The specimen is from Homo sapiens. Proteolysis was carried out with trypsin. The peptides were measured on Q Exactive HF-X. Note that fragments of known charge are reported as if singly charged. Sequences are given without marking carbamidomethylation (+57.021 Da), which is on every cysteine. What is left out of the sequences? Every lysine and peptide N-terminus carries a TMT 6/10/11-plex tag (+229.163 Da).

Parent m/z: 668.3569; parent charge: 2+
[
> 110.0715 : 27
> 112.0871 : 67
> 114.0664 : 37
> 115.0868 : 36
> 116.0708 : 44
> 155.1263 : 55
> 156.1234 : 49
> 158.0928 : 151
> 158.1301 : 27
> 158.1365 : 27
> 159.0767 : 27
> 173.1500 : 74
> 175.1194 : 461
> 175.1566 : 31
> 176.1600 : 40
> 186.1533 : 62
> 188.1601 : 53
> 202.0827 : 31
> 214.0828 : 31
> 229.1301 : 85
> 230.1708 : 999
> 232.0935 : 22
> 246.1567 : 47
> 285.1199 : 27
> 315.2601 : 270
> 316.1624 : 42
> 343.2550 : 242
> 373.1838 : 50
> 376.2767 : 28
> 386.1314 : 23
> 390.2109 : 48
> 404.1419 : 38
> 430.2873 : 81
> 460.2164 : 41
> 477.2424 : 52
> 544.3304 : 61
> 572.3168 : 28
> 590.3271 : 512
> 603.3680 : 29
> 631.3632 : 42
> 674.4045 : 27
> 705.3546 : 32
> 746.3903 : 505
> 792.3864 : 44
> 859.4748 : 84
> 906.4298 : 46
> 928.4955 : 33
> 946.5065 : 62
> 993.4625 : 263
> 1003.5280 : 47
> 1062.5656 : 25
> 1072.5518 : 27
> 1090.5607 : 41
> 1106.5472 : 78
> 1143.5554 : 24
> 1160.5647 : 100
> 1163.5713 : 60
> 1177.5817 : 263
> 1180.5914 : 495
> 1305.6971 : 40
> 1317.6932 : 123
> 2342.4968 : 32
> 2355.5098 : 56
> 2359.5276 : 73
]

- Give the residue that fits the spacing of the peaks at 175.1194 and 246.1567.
  Taking the difference yields 71.0373, in agreement with alanine (A), residue mass 71.0371.

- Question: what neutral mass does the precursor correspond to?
  1334.699 Da [(m/z − 1.00728) × 2].

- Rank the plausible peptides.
  ISNSDLSGSAR (confident, 99%)

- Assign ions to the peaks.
  175.1194 (y1 +R); 246.1567 (y2 +A); 390.2109 (y4 +GS); 477.2424 (y5 +S); 590.3271 (y6 +L); 705.3546 (y7 +D); 792.3864 (y8 +S); 906.4298 (y9 +N); 993.4625 (y10 +S); 343.2550 (b1 +I); 430.2873 (b2 +S); 544.3304 (b3 +N); 631.3632 (b4 +S); 746.3903 (b5 +D); 859.4748 (b6 +L); 946.5065 (b7 +S); 1003.5280 (b8 +G); 1090.5607 (b9 +S); 158.0928 (y1-17); 229.1301 (y2-17); 316.1624 (y3-17); 373.1838 (y4-17); 460.2164 (y5-17); 572.3168 (y6-18); 928.4955 (b7-18); 1072.5518 (b9-18); 315.2601 (a1); 603.3680 (a4); 1062.5656 (a9); 159.0767 (int SA); 202.0827 (int SN); 214.0828 (int SGS-18); 232.0935 (int SGS); 404.1419 (int SNSD); 112.0871 (imm(R-17)); 230.1708 (intact tag)

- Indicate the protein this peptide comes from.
  Homeobox protein cut-like 1 (CUX1, P39880), residues 401 to 411.

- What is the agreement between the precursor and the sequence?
  Calculation gives m/z 668.3569, hence an error of 0.0 ppm.